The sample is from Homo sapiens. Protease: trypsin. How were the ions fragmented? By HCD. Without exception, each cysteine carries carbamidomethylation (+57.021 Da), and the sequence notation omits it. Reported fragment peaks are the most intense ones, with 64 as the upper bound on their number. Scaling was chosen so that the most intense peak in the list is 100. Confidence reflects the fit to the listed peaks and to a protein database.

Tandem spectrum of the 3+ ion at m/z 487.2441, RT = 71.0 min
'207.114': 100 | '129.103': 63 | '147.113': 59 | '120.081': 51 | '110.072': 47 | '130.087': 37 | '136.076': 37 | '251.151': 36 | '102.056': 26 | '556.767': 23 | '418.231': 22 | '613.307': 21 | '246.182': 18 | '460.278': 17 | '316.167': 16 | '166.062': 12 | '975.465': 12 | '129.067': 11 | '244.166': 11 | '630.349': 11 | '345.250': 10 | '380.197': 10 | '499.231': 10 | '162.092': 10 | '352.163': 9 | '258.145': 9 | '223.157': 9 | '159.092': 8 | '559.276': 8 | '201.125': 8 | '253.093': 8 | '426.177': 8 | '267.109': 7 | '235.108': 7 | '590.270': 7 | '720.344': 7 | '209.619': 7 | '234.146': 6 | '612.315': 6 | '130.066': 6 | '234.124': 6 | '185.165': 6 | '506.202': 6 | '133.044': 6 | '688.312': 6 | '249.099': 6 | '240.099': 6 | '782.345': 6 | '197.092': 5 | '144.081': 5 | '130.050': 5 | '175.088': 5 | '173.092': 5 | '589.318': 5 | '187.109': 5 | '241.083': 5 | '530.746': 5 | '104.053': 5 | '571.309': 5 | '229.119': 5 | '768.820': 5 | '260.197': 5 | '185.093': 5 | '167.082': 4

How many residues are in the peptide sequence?
A total of 12 residues.

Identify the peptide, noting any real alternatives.
SFLHEQEEN(deam)VVK (near certain)

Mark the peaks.
102.056 immonium E
110.072 immonium H
120.081 immonium F
129.103 y1-H2O
130.087 y1-NH3
147.113 y1
207.114 a2
223.157 int(LH-CO)
234.124 b4-H2O++
235.108 b2
246.182 y2
249.099 int(HE-H2O)
251.151 int(LH)
267.109 int(HE)
345.250 y3
380.197 int(LHE)
460.278 y4
556.767 y9++
571.309 y5-H2O
589.318 y5
613.307 y10++
975.465 y8

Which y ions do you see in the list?
y1, y2, y3, y4, y5, y8, y9 and y10.

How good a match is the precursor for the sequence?
With a calculated m/z of 487.2403, the error comes to +7.8 ppm.